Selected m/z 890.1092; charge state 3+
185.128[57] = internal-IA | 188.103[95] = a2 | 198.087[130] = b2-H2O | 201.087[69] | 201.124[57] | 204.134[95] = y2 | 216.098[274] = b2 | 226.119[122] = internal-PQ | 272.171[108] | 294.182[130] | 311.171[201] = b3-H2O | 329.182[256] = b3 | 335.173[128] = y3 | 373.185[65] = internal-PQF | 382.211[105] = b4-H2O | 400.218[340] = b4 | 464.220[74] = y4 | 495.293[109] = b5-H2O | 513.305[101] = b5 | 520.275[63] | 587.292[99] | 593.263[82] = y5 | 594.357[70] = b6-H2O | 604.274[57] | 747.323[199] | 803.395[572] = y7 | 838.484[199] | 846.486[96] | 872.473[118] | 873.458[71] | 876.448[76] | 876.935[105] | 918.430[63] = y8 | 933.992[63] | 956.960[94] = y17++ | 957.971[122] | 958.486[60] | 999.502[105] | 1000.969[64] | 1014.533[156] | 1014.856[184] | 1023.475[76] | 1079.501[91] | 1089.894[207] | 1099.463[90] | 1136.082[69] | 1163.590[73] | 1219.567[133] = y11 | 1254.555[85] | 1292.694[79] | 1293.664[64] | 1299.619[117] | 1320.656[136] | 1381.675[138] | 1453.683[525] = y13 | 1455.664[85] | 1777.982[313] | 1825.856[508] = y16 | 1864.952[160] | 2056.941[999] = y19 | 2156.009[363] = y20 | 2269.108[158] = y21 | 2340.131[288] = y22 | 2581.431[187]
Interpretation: NTIALVGSSPQFPHGMIDPIEEMGK
Posterior probability: 0.99
PTMs: none | Molecular formula: C117H186N30O37S2 | Mass error: +0.8 ppm | Intensity explained: 59% | Backbone bonds with an ion: 15 of 24 | Measured neutral mass: 2667.306 Da | Order not shown by the fragments: N1-T2, G7-S8, P10-F12, P13-H14, G15-I17, P19-I20, G24-K25

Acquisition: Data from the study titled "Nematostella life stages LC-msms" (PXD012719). Organism(s): Nematostella vectensis. Digestion was done with trypsin. Tandem mass spectra were obtained on Q Exactive. Fragment peaks have been charge-reduced to 1+ wherever their charge could be determined.